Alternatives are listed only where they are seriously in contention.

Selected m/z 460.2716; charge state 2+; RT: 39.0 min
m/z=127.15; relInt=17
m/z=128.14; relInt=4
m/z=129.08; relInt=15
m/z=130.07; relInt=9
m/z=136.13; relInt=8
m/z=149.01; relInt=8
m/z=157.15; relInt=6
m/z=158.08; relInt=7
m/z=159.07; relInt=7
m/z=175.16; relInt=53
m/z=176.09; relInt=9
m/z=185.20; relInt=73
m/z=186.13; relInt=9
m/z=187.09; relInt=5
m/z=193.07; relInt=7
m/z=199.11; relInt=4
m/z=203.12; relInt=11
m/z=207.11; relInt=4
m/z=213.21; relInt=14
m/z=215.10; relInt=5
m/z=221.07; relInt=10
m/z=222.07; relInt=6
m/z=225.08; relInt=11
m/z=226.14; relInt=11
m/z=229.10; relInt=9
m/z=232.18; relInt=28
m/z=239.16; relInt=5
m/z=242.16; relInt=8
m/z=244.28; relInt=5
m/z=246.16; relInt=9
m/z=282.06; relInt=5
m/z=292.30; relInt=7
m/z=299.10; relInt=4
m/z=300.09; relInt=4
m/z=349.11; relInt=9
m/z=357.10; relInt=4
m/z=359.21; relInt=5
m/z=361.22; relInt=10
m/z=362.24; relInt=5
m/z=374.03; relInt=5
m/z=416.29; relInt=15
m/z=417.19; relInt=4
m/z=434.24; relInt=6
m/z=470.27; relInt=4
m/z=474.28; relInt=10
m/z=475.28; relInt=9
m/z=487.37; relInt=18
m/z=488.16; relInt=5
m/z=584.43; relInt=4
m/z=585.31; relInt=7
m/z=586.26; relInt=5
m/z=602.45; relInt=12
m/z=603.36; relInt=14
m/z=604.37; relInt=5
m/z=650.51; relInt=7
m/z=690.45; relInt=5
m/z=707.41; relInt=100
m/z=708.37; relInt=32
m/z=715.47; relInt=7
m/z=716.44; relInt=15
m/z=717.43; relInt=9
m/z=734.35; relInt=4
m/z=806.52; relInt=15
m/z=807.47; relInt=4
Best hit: LVGYAGIAR (99%)
Chemical formula: C42H70N12O11; Error: -0.1 ppm; Intensity explained: 53%; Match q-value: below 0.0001; Species: Mycolicibacterium smegmatis; Residues whose order the peaks leave open: none
Ion assignments: immonium Y (136.13) | y1-H2O (157.15) | y1-NH3 (158.08) | y1 (175.16) | a2 (185.20) | b2 (213.21) | y2-NH3 (229.10) | a3 (242.16) | y5++ (244.28) | y2 (246.16) | y3 (359.21) | y4 (416.29) | y4 iso1 (417.19) | y5-NH3 (470.27) | y5 (487.37) | y6 (650.51) | y7-NH3 (690.45) | y7 (707.41) | y7 iso1 (708.37) | y8 (806.52) | y8 iso1 (807.47)

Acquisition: The sample is from Mycolicibacterium smegmatis. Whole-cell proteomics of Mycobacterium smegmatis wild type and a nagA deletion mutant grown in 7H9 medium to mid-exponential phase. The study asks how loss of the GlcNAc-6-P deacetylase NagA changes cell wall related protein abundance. Sample conditions: material: whole cells; medium: Middlebrook 7H9; time: mid-exponential phase (OD600 0.8); genotype: wild type. The protein sample was treated with trypsin for digestion. MS used: Orbitrap Fusion. MS2 resolution: low (0.5 m/z tolerance).